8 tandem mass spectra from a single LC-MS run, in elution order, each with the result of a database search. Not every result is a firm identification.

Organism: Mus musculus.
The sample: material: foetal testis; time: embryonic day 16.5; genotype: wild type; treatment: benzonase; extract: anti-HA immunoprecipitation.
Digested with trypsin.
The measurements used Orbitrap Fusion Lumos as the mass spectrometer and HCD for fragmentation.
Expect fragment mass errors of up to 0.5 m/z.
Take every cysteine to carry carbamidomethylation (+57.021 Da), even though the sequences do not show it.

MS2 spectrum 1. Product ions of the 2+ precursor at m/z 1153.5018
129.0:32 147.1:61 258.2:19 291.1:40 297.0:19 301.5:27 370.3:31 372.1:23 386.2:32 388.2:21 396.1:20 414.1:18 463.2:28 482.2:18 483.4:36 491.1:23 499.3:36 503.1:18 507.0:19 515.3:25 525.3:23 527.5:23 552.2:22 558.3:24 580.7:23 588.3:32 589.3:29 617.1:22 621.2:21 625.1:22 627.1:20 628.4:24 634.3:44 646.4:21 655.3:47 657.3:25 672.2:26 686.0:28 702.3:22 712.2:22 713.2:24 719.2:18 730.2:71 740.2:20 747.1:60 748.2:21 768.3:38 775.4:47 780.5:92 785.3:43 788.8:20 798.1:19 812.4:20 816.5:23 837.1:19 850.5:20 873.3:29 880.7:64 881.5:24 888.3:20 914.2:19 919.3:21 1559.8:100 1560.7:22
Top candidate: CSQSGNLPGCQDNLEEELQK
Match probability: 90%
Peaks accounted for:
129.0 32 n/a
147.1 61 y1
258.2 19 y2-NH3
291.1 40 n/a
297.0 19 n/a
301.5 27 n/a
370.3 31 y3-H2O
372.1 23 n/a
386.2 32 n/a
388.2 21 y3
396.1 20 n/a
414.1 18 n/a
463.2 28 b4
482.2 18 n/a
483.4 36 n/a
491.1 23 n/a
499.3 36 n/a
503.1 18 b5-NH3
507.0 19 n/a
515.3 25 n/a
525.3 23 n/a
527.5 23 n/a
552.2 22 n/a
558.3 24 n/a
580.7 23 n/a
588.3 32 n/a
589.3 29 n/a
617.1 22 b6-NH3
621.2 21 n/a
625.1 22 n/a
627.1 20 n/a
628.4 24 y5-H2O
634.3 44 b6
646.4 21 y5
655.3 47 n/a
657.3 25 n/a
672.2 26 n/a
686.0 28 n/a
702.3 22 n/a
712.2 22 n/a
713.2 24 n/a
719.2 18 n/a
730.2 71 n/a
740.2 20 n/a
747.1 60 n/a
748.2 21 n/a
768.3 38 n/a
775.4 47 y6
780.5 92 y13²⁺
785.3 43 n/a
788.8 20 n/a
798.1 19 n/a
812.4 20 n/a
816.5 23 n/a
837.1 19 y14²⁺
850.5 20 n/a
873.3 29 a9
880.7 64 n/a
881.5 24 n/a
888.3 20 n/a
914.2 19 n/a
919.3 21 n/a
1559.8 100 y13
1560.7 22 y13+i

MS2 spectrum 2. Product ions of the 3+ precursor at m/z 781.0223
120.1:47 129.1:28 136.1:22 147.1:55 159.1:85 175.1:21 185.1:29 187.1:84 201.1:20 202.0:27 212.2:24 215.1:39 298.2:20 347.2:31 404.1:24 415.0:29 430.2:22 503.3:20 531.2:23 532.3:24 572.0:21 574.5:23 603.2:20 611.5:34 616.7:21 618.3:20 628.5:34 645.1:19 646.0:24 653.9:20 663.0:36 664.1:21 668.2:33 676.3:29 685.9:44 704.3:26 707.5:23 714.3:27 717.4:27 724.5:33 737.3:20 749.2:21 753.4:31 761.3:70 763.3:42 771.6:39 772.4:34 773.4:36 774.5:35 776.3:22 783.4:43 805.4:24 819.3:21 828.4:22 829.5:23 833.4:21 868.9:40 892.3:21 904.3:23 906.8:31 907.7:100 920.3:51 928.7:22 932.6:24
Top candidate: unassigned

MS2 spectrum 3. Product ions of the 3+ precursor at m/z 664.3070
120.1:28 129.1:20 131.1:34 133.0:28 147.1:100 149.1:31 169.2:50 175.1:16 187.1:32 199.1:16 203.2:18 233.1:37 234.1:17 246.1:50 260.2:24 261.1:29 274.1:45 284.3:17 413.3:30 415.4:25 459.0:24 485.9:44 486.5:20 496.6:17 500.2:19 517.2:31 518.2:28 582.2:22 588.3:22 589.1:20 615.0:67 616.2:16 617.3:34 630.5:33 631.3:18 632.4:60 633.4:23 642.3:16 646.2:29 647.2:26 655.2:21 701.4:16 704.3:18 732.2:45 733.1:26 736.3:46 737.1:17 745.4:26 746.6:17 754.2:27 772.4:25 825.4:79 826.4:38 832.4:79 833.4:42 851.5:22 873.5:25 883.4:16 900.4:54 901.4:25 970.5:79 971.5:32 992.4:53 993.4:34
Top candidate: SWEDVDPAVCSLDEQLK
Match probability: 99%
Peaks accounted for:
120.1 28 n/a
129.1 20 n/a
131.1 34 n/a
133.0 28 n/a
147.1 100 y1
149.1 31 n/a
169.2 50 n/a
175.1 16 n/a
187.1 32 n/a
199.1 16 n/a
203.2 18 n/a
233.1 37 n/a
234.1 17 n/a
246.1 50 a2
260.2 24 y2
261.1 29 n/a
274.1 45 b2
284.3 17 n/a
413.3 30 n/a
415.4 25 n/a
459.0 24 n/a
485.9 44 n/a
486.5 20 n/a
496.6 17 y8²⁺
500.2 19 n/a
517.2 31 y4
518.2 28 n/a
582.2 22 y10²⁺
588.3 22 n/a
589.1 20 n/a
615.0 67 n/a
616.2 16 n/a
617.3 34 b5
630.5 33 y11²⁺
631.3 18 n/a
632.4 60 y5
633.4 23 y5+i
642.3 16 n/a
646.2 29 n/a
647.2 26 n/a
655.2 21 n/a
701.4 16 n/a
704.3 18 n/a
732.2 45 b6
733.1 26 b6+i
736.3 46 n/a
737.1 17 n/a
745.4 26 y6
746.6 17 n/a
754.2 27 n/a
772.4 25 n/a
825.4 79 n/a
826.4 38 n/a
832.4 79 y7
833.4 42 y7+i
851.5 22 n/a
873.5 25 n/a
883.4 16 n/a
900.4 54 b8
901.4 25 b8+i
970.5 79 n/a
971.5 32 n/a
992.4 53 y8
993.4 34 y8+i

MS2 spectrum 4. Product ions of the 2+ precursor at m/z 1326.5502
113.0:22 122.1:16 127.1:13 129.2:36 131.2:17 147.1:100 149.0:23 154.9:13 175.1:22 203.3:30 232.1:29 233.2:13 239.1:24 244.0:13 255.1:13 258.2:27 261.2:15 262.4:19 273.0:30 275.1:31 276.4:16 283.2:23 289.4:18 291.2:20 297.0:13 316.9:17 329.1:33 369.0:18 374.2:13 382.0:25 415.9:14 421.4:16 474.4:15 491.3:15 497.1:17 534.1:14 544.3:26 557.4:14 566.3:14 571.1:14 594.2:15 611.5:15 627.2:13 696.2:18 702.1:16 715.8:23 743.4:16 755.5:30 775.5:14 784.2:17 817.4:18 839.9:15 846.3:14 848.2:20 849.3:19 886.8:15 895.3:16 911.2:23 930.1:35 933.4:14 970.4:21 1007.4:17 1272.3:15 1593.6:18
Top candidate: unassigned

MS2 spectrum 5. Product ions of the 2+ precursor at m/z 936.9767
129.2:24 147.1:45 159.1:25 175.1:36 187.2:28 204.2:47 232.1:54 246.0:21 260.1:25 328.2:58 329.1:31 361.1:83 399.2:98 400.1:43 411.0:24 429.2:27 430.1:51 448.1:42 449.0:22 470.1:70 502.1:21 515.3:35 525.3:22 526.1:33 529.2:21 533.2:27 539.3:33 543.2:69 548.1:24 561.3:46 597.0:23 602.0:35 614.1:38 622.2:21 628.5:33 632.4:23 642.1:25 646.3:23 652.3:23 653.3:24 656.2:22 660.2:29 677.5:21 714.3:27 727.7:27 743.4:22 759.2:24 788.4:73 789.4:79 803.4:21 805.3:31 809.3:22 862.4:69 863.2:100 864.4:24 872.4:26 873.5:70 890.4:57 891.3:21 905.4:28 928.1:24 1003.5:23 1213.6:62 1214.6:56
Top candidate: CAESLVPLLSNVNVSDR
Match probability: 99%
Peaks accounted for:
129.2 24 n/a
147.1 45 n/a
159.1 25 n/a
175.1 36 y1
187.2 28 n/a
204.2 47 a2
232.1 54 b2
246.0 21 n/a
260.1 25 n/a
328.2 58 n/a
329.1 31 n/a
361.1 83 b3
399.2 98 n/a
400.1 43 n/a
411.0 24 n/a
429.2 27 n/a
430.1 51 b4-H2O
448.1 42 b4
449.0 22 n/a
470.1 70 n/a
502.1 21 n/a
515.3 35 n/a
525.3 22 n/a
526.1 33 n/a
529.2 21 n/a
533.2 27 a5
539.3 33 n/a
543.2 69 b5-H2O
548.1 24 n/a
561.3 46 b5
597.0 23 n/a
602.0 35 n/a
614.1 38 n/a
622.2 21 n/a
628.5 33 n/a
632.4 23 a6
642.1 25 n/a
646.3 23 n/a
652.3 23 n/a
653.3 24 n/a
656.2 22 n/a
660.2 29 b6
677.5 21 n/a
714.3 27 n/a
727.7 27 n/a
743.4 22 n/a
759.2 24 n/a
788.4 73 n/a
789.4 79 n/a
803.4 21 y7
805.3 31 n/a
809.3 22 n/a
862.4 69 n/a
863.2 100 n/a
864.4 24 n/a
872.4 26 y8-H2O
873.5 70 n/a
890.4 57 y8
891.3 21 y8+i
905.4 28 n/a
928.1 24 precursor-H2O²⁺
1003.5 23 y9
1213.6 62 y11
1214.6 56 y11+i

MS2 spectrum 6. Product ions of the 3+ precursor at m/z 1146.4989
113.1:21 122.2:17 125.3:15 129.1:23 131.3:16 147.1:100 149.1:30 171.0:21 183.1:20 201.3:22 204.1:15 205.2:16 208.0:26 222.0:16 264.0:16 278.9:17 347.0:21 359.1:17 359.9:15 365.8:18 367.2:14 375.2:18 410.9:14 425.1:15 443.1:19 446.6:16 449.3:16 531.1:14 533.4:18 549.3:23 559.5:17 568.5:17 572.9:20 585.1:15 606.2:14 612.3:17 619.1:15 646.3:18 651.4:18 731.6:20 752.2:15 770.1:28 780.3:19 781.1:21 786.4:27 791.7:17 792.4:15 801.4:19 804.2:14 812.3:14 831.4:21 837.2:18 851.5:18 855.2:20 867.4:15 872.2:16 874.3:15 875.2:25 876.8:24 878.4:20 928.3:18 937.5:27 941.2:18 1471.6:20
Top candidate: no confident match

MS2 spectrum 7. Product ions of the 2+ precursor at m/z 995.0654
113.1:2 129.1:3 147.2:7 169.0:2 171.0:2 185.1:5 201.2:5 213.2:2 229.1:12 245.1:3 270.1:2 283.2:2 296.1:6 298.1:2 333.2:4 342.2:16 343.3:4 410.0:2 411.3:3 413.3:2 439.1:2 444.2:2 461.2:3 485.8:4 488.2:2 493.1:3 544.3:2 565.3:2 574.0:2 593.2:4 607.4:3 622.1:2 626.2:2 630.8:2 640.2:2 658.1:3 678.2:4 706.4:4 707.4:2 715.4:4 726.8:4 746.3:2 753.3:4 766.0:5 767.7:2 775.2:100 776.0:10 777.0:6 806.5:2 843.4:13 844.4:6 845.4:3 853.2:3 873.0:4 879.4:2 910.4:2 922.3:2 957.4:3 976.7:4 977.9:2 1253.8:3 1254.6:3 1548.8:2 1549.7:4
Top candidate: VELVPPTPAEIPTAIQSVK
Match probability: 99%
Peaks accounted for:
113.1 2 n/a
129.1 3 y1-H2O
147.2 7 y1
169.0 2 n/a
171.0 2 n/a
185.1 5 n/a
201.2 5 a2
213.2 2 n/a
229.1 12 b2
245.1 3 n/a
270.1 2 n/a
283.2 2 n/a
296.1 6 n/a
298.1 2 n/a
333.2 4 y3
342.2 16 b3
343.3 4 n/a
410.0 2 n/a
411.3 3 n/a
413.3 2 a4
439.1 2 n/a
444.2 2 y4-NH3
461.2 3 y4
485.8 4 n/a
488.2 2 n/a
493.1 3 n/a
544.3 2 n/a
565.3 2 n/a
574.0 2 n/a
593.2 4 n/a
607.4 3 a6
622.1 2 n/a
626.2 2 n/a
630.8 2 n/a
640.2 2 n/a
658.1 3 n/a
678.2 4 n/a
706.4 4 n/a
707.4 2 n/a
715.4 4 n/a
726.8 4 n/a
746.3 2 n/a
753.3 4 n/a
766.0 5 n/a
767.7 2 n/a
775.2 100 y15²⁺
776.0 10 n/a
777.0 6 n/a
806.5 2 n/a
843.4 13 y8
844.4 6 y8+i
845.4 3 n/a
853.2 3 n/a
873.0 4 n/a
879.4 2 n/a
910.4 2 n/a
922.3 2 n/a
957.4 3 n/a
976.7 4 n/a
977.9 2 n/a
1253.8 3 y12
1254.6 3 y12+i
1548.8 2 y15
1549.7 4 n/a

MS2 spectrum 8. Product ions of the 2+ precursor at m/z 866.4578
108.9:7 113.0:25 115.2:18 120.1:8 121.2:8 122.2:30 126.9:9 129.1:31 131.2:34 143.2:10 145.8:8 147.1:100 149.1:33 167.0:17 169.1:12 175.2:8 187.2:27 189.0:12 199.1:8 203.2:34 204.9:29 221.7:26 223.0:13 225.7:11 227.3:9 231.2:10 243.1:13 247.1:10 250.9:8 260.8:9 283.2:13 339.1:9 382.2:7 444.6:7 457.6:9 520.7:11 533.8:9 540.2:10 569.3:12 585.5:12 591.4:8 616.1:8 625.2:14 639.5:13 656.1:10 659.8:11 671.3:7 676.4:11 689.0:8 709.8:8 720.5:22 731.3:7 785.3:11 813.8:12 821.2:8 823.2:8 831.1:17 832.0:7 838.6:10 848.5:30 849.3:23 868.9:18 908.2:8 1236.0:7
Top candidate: unknown